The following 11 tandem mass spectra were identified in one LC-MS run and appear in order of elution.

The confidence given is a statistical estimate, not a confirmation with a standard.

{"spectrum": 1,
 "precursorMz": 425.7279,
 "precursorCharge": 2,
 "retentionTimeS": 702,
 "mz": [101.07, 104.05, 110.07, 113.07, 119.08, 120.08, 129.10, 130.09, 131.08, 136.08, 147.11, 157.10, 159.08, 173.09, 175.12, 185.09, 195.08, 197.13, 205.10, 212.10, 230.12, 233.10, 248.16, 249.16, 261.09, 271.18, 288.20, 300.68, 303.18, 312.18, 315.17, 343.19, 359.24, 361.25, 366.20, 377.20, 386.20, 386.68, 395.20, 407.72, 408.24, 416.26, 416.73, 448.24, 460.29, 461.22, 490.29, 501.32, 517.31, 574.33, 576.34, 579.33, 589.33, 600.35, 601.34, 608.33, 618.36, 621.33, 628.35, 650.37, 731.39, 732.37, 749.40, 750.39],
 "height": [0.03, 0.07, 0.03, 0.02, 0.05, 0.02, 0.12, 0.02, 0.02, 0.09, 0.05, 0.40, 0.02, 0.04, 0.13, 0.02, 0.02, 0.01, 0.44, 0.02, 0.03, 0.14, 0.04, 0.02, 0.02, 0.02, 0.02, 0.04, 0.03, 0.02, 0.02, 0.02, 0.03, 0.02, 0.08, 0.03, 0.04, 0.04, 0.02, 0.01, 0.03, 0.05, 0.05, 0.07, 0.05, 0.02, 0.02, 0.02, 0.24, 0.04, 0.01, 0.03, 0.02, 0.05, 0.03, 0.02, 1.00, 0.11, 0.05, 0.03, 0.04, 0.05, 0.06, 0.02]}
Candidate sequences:
#1 TMTGTALR (high)
Fragment ions: immonium M = 104.05, internal-TG-28 = 131.08, internal-TG = 159.08, internal-TA = 173.09, y1 = 175.12, a2 = 205.10, internal-GTA-18 = 212.10, internal-GTA = 230.12, b2 = 233.10, y2-17 = 271.18, y2 = 288.20, y6-18^2+ = 300.68, y3 = 359.24, y7-18^2+ = 366.20, parent-18^2+ = 416.73, y4 = 460.29, y5 = 517.31, y6-18 = 600.35, y6-17 = 601.34, y6 = 618.36, y7-18 = 731.39, y7 = 749.40

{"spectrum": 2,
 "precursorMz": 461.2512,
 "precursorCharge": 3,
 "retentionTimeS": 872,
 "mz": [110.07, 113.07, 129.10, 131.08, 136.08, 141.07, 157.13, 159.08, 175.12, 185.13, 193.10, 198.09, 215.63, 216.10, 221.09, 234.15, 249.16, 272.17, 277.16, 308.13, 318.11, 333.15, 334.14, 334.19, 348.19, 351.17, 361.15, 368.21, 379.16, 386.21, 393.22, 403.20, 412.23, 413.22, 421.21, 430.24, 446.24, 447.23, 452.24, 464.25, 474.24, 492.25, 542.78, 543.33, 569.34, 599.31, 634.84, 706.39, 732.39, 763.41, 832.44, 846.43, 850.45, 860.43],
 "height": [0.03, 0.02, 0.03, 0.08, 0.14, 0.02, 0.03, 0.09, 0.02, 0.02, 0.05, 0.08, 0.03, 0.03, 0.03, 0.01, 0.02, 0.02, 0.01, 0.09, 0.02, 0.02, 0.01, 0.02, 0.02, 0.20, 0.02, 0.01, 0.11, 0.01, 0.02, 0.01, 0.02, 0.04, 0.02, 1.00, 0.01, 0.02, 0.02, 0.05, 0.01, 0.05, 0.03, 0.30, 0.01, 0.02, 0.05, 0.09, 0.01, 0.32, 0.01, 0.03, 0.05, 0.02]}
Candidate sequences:
#1 IAITHNGDIVNSK (fairly high)
Fragment ions: immonium H = 110.07, y1-18 = 129.10, a2 = 157.13, b2 = 185.13, y2 = 234.15, y3 = 348.19, y9^2+ = 492.25, y10^2+ = 542.78, y12^2+ = 634.84, y7 = 732.39, y8 = 846.43
Probable second peptide in the scan: ASGYIPTGR/2 at m/z 461.24, with b2 = 159.08, y1 = 175.12, b3 = 216.10, b4 = 379.16, y4 = 430.24, y5 = 543.33, y6 = 706.39, y7 = 763.41, y8 = 850.45

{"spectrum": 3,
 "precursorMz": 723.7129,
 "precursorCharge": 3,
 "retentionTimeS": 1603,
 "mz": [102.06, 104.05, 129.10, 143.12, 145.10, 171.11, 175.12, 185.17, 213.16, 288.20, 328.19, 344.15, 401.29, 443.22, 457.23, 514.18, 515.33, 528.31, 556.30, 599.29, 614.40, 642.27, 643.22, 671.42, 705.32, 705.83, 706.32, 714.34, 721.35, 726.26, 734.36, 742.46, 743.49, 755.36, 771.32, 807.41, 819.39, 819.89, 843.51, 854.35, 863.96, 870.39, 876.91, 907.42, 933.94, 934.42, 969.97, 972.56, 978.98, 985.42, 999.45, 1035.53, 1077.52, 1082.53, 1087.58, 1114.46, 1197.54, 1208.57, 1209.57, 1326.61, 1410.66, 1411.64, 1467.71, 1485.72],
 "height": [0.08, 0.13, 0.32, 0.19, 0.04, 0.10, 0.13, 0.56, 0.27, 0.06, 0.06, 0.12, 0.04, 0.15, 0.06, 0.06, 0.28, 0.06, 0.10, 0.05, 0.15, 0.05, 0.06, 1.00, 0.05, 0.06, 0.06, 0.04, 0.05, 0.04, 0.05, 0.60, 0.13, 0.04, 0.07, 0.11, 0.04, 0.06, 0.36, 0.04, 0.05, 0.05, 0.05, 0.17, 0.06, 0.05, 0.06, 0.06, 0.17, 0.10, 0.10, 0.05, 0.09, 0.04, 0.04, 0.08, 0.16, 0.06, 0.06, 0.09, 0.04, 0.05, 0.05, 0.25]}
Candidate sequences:
#1 VLDDIKPADDDETAGVNIIR (high)
Fragment ions: immonium E = 102.06, y1 = 175.12, a2 = 185.17, b2 = 213.16, y2 = 288.20, b3 = 328.19, internal-LDD = 344.15, y3 = 401.29, b4 = 443.22, internal-LDDI = 457.23, internal-PADDD = 514.18, y4 = 515.33, a5 = 528.31, b5 = 556.30, b11^2+ = 599.29, y5 = 614.40, y6 = 671.42, b13-18^2+ = 705.32, b13-17^2+ = 705.83, b13-17^2+ 13C = 706.32, b13^2+ = 714.34, y14-18^2+ = 734.36, y7 = 742.46, y15^2+ = 807.41, b16-17^2+ = 819.39, b16-17^2+ 13C = 819.89, y8 = 843.51, y16^2+ = 863.96, y18-18^2+ = 969.97, y9 = 972.56, y18^2+ = 978.98, y19^2+ = 1035.53, y10 = 1087.58, b12 = 1326.61, y14-18 = 1467.71, y14 = 1485.72
Probable second peptide in the scan: AVMNNGGIAMMGIGESDSEKR/3 at m/z 723.01, with b2 = 171.11, y6 = 721.35, y8 = 907.42, y10 = 1077.52, y11 = 1208.57

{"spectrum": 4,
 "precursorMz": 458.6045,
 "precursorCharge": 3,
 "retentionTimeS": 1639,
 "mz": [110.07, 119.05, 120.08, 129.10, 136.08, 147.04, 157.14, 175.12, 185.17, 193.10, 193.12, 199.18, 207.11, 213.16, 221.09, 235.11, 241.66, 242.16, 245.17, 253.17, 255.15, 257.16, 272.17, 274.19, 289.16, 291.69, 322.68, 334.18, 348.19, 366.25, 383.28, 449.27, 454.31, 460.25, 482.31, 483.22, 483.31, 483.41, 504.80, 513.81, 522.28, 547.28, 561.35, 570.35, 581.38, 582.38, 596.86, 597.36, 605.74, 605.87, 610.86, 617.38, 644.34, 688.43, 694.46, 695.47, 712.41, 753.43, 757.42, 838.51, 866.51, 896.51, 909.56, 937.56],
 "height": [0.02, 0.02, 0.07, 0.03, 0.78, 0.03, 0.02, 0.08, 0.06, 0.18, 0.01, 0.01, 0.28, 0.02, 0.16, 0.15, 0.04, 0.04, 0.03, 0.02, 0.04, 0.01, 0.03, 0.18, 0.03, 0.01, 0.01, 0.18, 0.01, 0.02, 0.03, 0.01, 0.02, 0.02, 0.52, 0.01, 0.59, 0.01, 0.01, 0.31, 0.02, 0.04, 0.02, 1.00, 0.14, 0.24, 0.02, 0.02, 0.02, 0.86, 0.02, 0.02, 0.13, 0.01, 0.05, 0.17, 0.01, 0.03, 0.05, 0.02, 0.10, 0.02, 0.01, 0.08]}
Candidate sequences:
#1 YALLRLPSGEVR (high)
Fragment ions: immonium Y = 136.08, y1 = 175.12, a2 = 207.11, b2 = 235.11, y2-17 = 257.16, y2 = 274.19, y6^2+ = 322.68, b3 = 348.19, internal-LLR = 383.28, b8-17^2+ = 449.27, internal-ALLR = 454.31, y4 = 460.25, y9-18^2+ = 504.80, y9^2+ = 513.81, y5 = 547.28, y10-18^2+ = 561.35, y10^2+ = 570.35, y11-18^2+ = 596.86, y11-17^2+ = 597.36, y11^2+ = 605.87, b5 = 617.38, y6 = 644.34, y7 = 757.42, y8-17 = 896.51
Probable second peptide in the scan: GYIVPLPR/2 at m/z 457.78, with b2 = 221.09, y2 = 272.17, b3 = 334.18, y4 = 482.31, y5 = 581.38, y6 = 694.46

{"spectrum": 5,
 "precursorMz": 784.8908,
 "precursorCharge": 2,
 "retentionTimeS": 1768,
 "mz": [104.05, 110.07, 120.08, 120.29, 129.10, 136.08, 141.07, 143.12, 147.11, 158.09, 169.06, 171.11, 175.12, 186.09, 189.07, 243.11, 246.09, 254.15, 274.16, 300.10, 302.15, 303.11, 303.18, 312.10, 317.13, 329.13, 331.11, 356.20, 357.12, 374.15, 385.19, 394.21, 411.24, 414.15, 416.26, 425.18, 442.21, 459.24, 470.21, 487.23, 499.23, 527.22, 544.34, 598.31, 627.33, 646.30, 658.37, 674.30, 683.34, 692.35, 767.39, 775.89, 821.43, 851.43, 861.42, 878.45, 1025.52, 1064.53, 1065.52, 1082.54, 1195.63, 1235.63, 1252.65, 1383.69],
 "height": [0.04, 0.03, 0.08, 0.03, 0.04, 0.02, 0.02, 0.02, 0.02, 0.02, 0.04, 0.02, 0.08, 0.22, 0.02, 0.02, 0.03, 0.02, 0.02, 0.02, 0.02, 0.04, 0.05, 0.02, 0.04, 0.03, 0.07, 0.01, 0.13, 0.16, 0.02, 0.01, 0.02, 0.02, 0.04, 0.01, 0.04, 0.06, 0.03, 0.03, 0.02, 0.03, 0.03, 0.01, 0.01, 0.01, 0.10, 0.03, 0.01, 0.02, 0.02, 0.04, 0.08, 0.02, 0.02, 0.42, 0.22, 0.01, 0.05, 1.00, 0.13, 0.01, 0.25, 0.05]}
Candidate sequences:
#1 ANMGIGFGYNQLQR (high)
Fragment ions: immonium M = 104.05, immonium F = 120.08, immonium Y = 136.08, internal-GI-28 = 143.12, a2 = 158.09, b2-17 = 169.06, internal-GI = 171.11, y1 = 175.12, b2 = 186.09, internal-MG = 189.07, internal-NQ = 243.11, internal-NM = 246.09, b3-17 = 300.10, internal-MGI = 302.15, internal-NMG = 303.11, y2 = 303.18, b3 = 317.13, internal-NQL = 356.20, b4-17 = 357.12, b4 = 374.15, y3 = 416.26, internal-GFGY = 425.18, a5 = 459.24, b5-17 = 470.21, b5 = 487.23, y10^2+ = 598.31, y5 = 658.37, b7-17 = 674.30, y12^2+ = 692.35, parent-18^2+ = 775.89, y6 = 821.43, y7-17 = 861.42, y7 = 878.45, y8 = 1025.52, y9-17 = 1065.52, y9 = 1082.54, y10 = 1195.63, y11-17 = 1235.63, y11 = 1252.65, y12 = 1383.69

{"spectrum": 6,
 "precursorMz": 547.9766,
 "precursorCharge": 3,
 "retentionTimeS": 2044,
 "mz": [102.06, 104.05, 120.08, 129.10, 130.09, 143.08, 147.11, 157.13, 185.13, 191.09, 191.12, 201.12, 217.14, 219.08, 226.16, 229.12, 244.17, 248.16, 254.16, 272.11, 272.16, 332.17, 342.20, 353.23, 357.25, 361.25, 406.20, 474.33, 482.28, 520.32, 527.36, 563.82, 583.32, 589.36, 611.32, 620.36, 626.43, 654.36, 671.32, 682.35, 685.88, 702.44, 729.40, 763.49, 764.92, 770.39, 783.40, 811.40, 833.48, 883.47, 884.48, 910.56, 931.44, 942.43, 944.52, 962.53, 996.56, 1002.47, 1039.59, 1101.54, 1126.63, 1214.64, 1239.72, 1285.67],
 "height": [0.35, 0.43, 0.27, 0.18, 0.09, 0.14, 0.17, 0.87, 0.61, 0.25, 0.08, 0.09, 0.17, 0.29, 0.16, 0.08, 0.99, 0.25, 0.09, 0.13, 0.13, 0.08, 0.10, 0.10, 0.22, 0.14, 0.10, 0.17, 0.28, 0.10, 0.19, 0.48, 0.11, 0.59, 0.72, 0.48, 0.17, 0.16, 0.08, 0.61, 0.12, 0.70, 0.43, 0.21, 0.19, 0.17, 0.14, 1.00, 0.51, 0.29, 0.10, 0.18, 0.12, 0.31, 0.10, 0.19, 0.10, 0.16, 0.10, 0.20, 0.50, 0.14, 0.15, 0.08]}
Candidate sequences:
#1 LASMISEFHVAVLPK (high)
Fragment ions: immonium E = 102.06, immonium M = 104.05, immonium F = 120.08, y1-18 = 129.10, y1-17 = 130.09, y1 = 147.11, a2 = 157.13, b2 = 185.13, internal-SM-28 = 191.09, internal-IS = 201.12, internal-SM = 219.08, y2-18 = 226.16, y2 = 244.17, b3 = 272.16, internal-SMI = 332.17, y3 = 357.25, y5 = 527.36, y10^2+ = 563.82, y11^2+ = 620.36, y6 = 626.43, y12^2+ = 685.88, y13^2+ = 729.40, y7 = 763.49, y14^2+ = 764.92, y8 = 910.56, y9 = 1039.59, y10 = 1126.63, y11 = 1239.72, b12 = 1285.67
Probable second peptide in the scan: RPVEEAEMLDLLTK/3 at m/z 548.63, with y2 = 248.16, b3 = 353.23, y3 = 361.25, y4 = 474.33, b4 = 482.28, y5 = 589.36, b5 = 611.32, b6 = 682.35, y6 = 702.44, b7 = 811.40, y7 = 833.48, b8 = 942.43, y8 = 962.53

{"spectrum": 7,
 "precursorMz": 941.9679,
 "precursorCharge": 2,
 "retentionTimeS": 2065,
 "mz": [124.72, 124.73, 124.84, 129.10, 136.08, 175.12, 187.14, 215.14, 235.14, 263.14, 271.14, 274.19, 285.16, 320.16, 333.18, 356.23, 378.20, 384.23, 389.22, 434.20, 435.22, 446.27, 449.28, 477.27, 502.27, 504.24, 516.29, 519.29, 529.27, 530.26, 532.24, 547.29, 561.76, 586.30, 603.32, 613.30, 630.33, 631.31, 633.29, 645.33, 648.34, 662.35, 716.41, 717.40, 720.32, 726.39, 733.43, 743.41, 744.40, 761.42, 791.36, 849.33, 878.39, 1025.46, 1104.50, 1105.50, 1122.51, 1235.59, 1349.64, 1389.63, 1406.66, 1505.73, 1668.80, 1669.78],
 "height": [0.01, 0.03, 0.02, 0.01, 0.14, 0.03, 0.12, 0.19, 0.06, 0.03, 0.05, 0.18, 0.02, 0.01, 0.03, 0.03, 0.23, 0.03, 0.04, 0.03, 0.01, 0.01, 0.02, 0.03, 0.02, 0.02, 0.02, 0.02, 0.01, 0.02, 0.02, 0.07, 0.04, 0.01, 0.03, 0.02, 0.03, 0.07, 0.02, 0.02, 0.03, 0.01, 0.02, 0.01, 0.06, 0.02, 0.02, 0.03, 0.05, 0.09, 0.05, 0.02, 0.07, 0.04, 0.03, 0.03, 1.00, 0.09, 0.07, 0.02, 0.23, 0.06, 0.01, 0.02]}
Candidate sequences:
#1 TLYVGNLPFSASEDDVR (high)
Fragment ions: immonium Y = 136.08, y1 = 175.12, a2 = 187.14, b2 = 215.14, internal-YV-28 = 235.14, internal-YV = 263.14, internal-VGN = 271.14, y2 = 274.19, internal-GNL = 285.16, internal-YVG = 320.16, b3 = 378.20, internal-VGNL = 384.23, internal-YVGN = 434.20, a4 = 449.28, b4 = 477.27, y4 = 504.24, b5-18 = 516.29, y10^2+ = 561.76, b6-18 = 630.33, b6-17 = 631.31, y5 = 633.29, b6 = 648.34, y6 = 720.32, a7 = 733.43, b7-18 = 743.41, b7-17 = 744.40, b7 = 761.42, y7 = 791.36, y8 = 878.39, y9 = 1025.46, y10-18 = 1104.50, y10-18 13C = 1105.50, y10 = 1122.51, y11 = 1235.59, y12 = 1349.64, y13-17 = 1389.63, y13 = 1406.66, y14 = 1505.73, y15 = 1668.80

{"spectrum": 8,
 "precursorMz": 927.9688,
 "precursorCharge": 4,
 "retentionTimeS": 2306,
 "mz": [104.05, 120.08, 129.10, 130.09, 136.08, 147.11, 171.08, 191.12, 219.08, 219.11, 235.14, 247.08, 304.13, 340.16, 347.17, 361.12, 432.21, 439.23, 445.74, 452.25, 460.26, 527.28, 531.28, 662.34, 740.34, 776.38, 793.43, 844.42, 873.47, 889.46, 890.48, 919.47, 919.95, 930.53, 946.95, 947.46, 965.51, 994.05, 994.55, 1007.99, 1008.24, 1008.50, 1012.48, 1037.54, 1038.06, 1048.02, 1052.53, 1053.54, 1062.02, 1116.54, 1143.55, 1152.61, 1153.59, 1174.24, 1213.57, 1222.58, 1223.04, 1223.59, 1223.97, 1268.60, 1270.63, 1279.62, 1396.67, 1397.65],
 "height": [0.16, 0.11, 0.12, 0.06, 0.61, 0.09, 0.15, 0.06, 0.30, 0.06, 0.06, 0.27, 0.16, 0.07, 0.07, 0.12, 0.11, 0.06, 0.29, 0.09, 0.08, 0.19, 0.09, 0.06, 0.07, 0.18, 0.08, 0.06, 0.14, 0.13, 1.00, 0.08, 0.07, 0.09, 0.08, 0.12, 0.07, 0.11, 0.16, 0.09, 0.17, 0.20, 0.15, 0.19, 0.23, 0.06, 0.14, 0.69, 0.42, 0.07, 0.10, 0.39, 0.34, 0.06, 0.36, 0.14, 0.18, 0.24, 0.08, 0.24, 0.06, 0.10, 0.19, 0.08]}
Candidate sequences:
#1 ITDSNKNAGSQTFDIGKDMVYASIVYPNQVSAFK (fairly high)
Fragment ions: immonium M = 104.05, immonium F = 120.08, y1-18 = 129.10, y1-17 = 130.09, immonium Y = 136.08, y1 = 147.11, internal-DM-28 = 219.08, internal-DM = 247.08, internal-PNQ = 340.16, internal-PNQV = 439.23, y8^2+ = 445.74, y4 = 452.25, y9^2+ = 527.28, b14^2+ = 740.34, y7 = 793.43, b8 = 844.42, y8 = 890.48, b18^2+ = 946.95, b18^2+ 13C = 947.46, b19^2+ = 1012.48, y9 = 1053.54, b20^2+ = 1062.02, b11 = 1116.54, b21^2+ = 1143.55, y10 = 1152.61, b23-18^2+ = 1213.57, b23^2+ = 1222.58
Probable second peptide in the scan: AFAGLQDTYLNMVGEAR/2 at m/z 928.46, with b2 = 219.11, b4 = 347.17, b5 = 460.26, y7 = 776.38, y8 = 889.46, y9 = 1052.53, y11 = 1268.60, y12 = 1396.67

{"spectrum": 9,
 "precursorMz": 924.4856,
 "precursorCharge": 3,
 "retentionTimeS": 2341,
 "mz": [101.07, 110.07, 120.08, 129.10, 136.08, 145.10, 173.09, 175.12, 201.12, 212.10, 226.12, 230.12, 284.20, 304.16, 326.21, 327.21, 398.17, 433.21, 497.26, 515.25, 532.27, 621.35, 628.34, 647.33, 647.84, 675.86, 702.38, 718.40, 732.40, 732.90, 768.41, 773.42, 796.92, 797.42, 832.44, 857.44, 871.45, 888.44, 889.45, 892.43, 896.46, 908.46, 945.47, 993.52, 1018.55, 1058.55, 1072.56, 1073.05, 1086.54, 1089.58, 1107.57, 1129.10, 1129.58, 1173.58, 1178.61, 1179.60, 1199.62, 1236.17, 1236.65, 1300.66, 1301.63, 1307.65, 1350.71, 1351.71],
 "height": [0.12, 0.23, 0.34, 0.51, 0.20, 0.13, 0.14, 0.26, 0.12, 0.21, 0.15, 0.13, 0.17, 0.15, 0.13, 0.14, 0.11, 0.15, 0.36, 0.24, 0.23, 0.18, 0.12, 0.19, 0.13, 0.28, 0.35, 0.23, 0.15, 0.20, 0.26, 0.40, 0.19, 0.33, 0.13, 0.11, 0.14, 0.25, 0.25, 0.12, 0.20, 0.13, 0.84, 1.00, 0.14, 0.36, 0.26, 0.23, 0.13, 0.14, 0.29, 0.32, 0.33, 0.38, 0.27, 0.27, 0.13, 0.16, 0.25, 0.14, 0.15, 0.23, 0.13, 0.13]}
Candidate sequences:
#1 ATGANVITNIKDLSAQDLGDAGLVEER with an M+1 precursor (fairly high)
Fragment ions: immonium Q = 101.07, a2 = 145.10, b2 = 173.09, y1 = 175.12, b3-18 = 212.10, b3 = 230.12, y2 = 304.16, b5-17 = 398.17, y3 = 433.21, y4-17 = 515.25, y4 = 532.27, y5-17 = 628.34, y6 = 702.38, y7 = 773.42, y8 = 888.44, y8 13C = 889.45, y17^2+ = 908.46, y9 = 945.47, y10 = 1058.55, y20^2+ = 1072.56, y21^2+ = 1129.10, y11 = 1173.58, y22^2+ = 1178.61, y12 = 1301.63

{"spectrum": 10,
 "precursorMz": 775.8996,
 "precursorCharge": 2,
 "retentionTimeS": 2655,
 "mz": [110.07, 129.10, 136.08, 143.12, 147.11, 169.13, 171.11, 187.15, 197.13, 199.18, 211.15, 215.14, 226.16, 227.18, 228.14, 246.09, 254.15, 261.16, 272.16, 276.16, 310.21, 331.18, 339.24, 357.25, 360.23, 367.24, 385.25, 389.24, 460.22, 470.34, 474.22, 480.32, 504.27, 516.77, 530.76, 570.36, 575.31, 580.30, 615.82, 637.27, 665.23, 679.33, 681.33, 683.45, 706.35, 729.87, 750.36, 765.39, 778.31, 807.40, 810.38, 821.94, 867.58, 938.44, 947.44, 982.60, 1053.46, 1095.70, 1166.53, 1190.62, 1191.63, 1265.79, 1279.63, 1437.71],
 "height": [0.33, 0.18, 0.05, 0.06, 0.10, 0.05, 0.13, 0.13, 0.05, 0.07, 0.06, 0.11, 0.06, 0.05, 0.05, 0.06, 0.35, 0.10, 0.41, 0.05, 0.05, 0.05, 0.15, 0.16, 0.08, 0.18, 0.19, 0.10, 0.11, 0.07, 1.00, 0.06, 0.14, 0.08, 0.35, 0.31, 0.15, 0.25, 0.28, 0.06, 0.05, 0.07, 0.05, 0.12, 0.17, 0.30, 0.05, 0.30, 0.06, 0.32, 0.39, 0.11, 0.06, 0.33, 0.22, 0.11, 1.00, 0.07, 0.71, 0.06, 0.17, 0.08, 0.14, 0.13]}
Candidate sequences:
#1 IGTLLDMTMADLEK (high)
Fragment ions: y1-18 = 129.10, a2 = 143.12, y1 = 147.11, b2 = 171.11, internal-TL-28 = 187.15, internal-TL-18 = 197.13, internal-LL-28 = 199.18, internal-TL = 215.14, internal-LL = 227.18, b3-18 = 254.15, b3 = 272.16, y2 = 276.16, a4 = 357.25, b4-18 = 367.24, b4 = 385.25, y3 = 389.24, b5-18 = 480.32, y4 = 504.27, y5 = 575.31, y6 = 706.35, y7 = 807.40, y8 = 938.44, y9 = 1053.46, y11 = 1279.63, y13 = 1437.71

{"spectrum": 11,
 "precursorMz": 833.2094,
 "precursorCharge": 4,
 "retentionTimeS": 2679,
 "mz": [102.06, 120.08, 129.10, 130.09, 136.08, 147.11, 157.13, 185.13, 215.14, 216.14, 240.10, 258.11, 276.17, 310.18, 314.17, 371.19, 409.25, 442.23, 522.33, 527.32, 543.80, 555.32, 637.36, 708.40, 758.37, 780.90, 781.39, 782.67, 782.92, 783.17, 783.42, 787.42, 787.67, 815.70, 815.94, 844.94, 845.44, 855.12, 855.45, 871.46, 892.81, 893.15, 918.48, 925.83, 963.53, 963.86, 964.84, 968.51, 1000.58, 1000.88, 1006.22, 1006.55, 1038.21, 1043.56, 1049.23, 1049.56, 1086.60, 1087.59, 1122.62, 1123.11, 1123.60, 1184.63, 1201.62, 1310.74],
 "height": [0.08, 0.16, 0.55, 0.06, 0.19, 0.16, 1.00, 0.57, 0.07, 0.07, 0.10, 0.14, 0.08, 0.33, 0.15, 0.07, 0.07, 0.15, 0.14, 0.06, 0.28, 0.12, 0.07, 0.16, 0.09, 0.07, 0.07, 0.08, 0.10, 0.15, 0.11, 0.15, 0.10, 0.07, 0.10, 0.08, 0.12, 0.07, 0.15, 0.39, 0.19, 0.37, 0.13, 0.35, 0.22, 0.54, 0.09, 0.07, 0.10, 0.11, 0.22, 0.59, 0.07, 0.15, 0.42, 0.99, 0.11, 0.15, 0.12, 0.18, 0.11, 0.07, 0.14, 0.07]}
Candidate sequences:
#1 ALEQLVLTREELVFKEMVDSKYADLVYK (fairly high)
Fragment ions: immonium E = 102.06, immonium F = 120.08, y1-18 = 129.10, y1-17 = 130.09, immonium Y = 136.08, y1 = 147.11, a2 = 157.13, b2 = 185.13, internal-LT = 215.14, internal-SK = 216.14, internal-EQ-18 = 240.10, internal-EQ = 258.11, internal-FK = 276.17, y2 = 310.18, b3 = 314.17, internal-LEQ = 371.19, y3 = 409.25, b4 = 442.23, y4 = 522.33, a5 = 527.32, y9^2+ = 543.80, b5 = 555.32, y5 = 637.36, y6 = 708.40, y13^2+ = 780.90, y13^2+ 13C = 781.39, y14^2+ = 844.94, y14^2+ 13C = 845.44, y21^3+ = 855.12, y21^3+ 13C = 855.45, y7 = 871.46, y22^3+ = 892.81, y22^3+ 13C = 893.15, y15^2+ = 918.48, y23^3+ = 925.83, y24^3+ = 963.53, y24^3+ 13C = 963.86, y25^3+ = 1006.22, b17-18^2+ = 1006.55, y26^3+ = 1049.23, y26^3+ 13C = 1049.56, y9 = 1086.60, y10 = 1201.62

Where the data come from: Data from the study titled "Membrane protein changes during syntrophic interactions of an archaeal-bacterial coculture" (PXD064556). Species listed for the study: Nitratidesulfovibrio vulgaris str. Hildenborough and Methanococcus maripaludis S2. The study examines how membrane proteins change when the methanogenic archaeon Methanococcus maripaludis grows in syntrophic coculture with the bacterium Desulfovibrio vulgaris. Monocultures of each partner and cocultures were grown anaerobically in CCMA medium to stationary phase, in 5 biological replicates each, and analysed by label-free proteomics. Sample details: material: whole cells; medium: CCMA medium, anaerobic, 37 °C; time: stationary phase. Cleaved with trypsin. The spectra come from Orbitrap Exploris 480, and fragmentation was by HCD.